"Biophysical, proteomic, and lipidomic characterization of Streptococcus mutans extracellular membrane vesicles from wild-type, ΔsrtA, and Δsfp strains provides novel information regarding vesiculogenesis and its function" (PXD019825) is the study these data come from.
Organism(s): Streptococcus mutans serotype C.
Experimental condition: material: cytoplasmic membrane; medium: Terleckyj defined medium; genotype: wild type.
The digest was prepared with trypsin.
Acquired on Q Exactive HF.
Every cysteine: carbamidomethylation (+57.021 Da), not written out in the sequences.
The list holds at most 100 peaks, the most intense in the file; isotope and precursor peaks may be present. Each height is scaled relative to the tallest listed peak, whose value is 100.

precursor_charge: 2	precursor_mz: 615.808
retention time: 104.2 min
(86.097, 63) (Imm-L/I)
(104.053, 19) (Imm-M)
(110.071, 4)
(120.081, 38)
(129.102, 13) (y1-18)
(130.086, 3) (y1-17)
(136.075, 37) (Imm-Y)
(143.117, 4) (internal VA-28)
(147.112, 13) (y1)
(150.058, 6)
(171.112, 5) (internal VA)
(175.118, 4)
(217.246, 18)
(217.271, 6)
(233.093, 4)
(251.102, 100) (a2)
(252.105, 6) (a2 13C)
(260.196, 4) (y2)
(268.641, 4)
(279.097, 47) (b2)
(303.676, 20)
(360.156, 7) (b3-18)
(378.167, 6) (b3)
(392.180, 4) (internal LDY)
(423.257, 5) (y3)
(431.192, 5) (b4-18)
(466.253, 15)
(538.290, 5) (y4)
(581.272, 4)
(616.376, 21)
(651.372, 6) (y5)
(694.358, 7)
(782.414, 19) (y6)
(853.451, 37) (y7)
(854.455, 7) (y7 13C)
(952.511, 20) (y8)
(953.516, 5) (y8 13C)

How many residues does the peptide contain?
Peptide length = 10 residues.

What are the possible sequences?
1. DYVAMLDYLK [0.99]

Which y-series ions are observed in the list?
y1, y2, y3, y4, y5, y6, y7 and y8.

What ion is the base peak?
m/z: 251.102 | Ion: a2 | Description: the first 2 residues (DY), charge 1+, minus CO

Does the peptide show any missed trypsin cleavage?
Zero.

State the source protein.
diphosphomevalonate decarboxylase (mvaD, A0AAX1K4V9), residues 208 to 217.